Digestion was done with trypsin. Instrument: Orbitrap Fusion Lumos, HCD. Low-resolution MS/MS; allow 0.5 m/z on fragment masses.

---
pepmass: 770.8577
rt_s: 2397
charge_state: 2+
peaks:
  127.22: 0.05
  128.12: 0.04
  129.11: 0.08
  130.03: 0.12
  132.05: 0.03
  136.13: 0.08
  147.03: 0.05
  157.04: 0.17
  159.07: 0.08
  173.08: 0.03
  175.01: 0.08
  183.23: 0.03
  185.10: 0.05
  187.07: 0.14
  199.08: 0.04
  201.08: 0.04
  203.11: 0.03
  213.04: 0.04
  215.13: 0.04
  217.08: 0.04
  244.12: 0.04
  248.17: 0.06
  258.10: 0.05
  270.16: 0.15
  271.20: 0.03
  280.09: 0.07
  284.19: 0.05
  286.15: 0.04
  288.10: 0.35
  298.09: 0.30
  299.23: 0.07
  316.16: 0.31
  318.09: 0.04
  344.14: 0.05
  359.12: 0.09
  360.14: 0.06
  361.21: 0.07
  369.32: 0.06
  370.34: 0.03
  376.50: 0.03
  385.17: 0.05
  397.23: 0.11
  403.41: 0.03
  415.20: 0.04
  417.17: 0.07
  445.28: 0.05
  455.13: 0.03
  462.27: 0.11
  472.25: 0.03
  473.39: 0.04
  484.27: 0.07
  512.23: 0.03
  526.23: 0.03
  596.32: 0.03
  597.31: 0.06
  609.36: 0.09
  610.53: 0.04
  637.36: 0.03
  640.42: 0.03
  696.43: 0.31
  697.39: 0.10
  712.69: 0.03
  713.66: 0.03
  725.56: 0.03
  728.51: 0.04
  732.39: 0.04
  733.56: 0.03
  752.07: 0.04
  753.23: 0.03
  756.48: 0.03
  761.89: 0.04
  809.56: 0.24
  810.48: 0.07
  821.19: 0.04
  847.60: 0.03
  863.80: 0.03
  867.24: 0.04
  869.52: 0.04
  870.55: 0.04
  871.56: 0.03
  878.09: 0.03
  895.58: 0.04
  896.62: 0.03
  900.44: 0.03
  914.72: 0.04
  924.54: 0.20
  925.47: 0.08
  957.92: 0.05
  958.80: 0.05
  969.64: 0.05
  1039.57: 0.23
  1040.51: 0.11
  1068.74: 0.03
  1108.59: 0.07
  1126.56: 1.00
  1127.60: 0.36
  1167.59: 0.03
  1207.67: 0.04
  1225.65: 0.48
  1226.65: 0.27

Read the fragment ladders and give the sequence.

Neutral precursor mass: 1539.701 Da, from m/z 770.8577 at charge 2+.

For the y series, read from the C-terminus and start from water plus a proton (19.018):
y1 175.01: +155.99 = R
y2 361.21: +186.20 = W
y3 462.27: +101.06 = T
y4 609.36: +147.09 = F
y5 696.43: +87.07 = S
y6 809.56: +113.13 = L/I
y7 924.54: +114.98 = D
y8 1039.57: +115.03 = D
y9 1126.56: +86.99 = S
y10 1225.65: +99.09 = V
From the last y ion to the intact peptide (MH+): 315.06 = tentatively E + W, order unknown

With a proton (1.007) as the starting point, the b ladder from the N-terminus reads:
b2 316.16: +315.15 = tentatively E + W, order unknown
b3 415.20: +99.04 = V
b ion 732.39: +317.19 = tentatively M + W, order unknown

Result: {315.15}VSDDLSFTWR, incomplete where a mass is shown. L is written for L/I.

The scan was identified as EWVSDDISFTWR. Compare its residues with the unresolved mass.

Gap 315.15 -> EW (315.122)
Peptide mass: 1539.699 Da (calculated).

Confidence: high, 99%
Peak identities:
| m/z | ion |
|---|---|
| 157.04 | y1-H2O |
| 159.07 | W immonium |
| 175.01 | y1 |
| 288.10 | a2 |
| 298.09 | b2-H2O |
| 316.16 | b2 |
| 361.21 | y2 |
| 397.23 | b3-H2O |
| 415.20 | b3 |
| 445.28 | y3-NH3 |
| 462.27 | y3 |
| 484.27 | b4-H2O |
| 609.36 | y4 |
| 610.53 | y4 M+1 |
| 696.43 | y5 |
| 697.39 | y5 M+1 |
| 732.39 | b6 |
| 809.56 | y6 |
| 810.48 | y6 M+1 |
| 924.54 | y7 |
| 925.47 | y7 M+1 |
| 1039.57 | y8 |
| 1040.51 | y8 M+1 |
| 1108.59 | y9-H2O |
| 1126.56 | y9 |
| 1127.60 | y9 M+1 |
| 1207.67 | y10-H2O |
| 1225.65 | y10 |
| 1226.65 | y10 M+1 |